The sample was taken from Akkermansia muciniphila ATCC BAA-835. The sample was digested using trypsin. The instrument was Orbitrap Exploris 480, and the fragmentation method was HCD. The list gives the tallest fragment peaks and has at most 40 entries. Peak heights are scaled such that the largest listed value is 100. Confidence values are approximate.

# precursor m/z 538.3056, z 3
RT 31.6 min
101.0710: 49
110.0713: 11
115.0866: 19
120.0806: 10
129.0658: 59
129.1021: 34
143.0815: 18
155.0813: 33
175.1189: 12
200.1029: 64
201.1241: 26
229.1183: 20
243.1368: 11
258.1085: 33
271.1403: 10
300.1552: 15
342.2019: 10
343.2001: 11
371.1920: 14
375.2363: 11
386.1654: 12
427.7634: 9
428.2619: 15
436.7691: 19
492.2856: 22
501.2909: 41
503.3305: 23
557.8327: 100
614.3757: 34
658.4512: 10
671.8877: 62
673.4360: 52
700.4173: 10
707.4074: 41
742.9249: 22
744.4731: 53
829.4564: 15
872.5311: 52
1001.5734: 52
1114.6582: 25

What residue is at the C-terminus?
R, that is, arginine.

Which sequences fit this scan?
GAAADILEQAGIKVTR [99%]

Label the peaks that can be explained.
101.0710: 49 a2
110.0713: 11 unknown
115.0866: 19 internal AA-CO
120.0806: 10 unknown
129.0658: 59 b2
129.1021: 34 unknown
143.0815: 18 internal AA
155.0813: 33 unknown
175.1189: 12 y1
200.1029: 64 b3
201.1241: 26 internal VT
229.1183: 20 internal DI
243.1368: 11 unknown
258.1085: 33 internal EQ
271.1403: 10 b4
300.1552: 15 internal ADI
342.2019: 10 internal DIL
343.2001: 11 unknown
371.1920: 14 internal LEQ
375.2363: 11 y3
386.1654: 12 b5
427.7634: 9 y8-H2O(2+)
428.2619: 15 unknown
436.7691: 19 y8(2+)
492.2856: 22 y9-H2O(2+)
501.2909: 41 y9(2+)
503.3305: 23 y4
557.8327: 100 y10(2+)
614.3757: 34 y11(2+)
658.4512: 10 unknown
671.8877: 62 y12(2+)
673.4360: 52 y6
700.4173: 10 unknown
707.4074: 41 y13(2+)
742.9249: 22 y14(2+)
744.4731: 53 y7
829.4564: 15 unknown
872.5311: 52 y8
1001.5734: 52 y9
1114.6582: 25 y10

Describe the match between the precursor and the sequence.
With a calculated m/z of 538.3054, the error comes to +0.3 ppm.

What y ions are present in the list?
y1, y3, y4, y6, y7, y8, y9, y10, y11, y12, y13 and y14.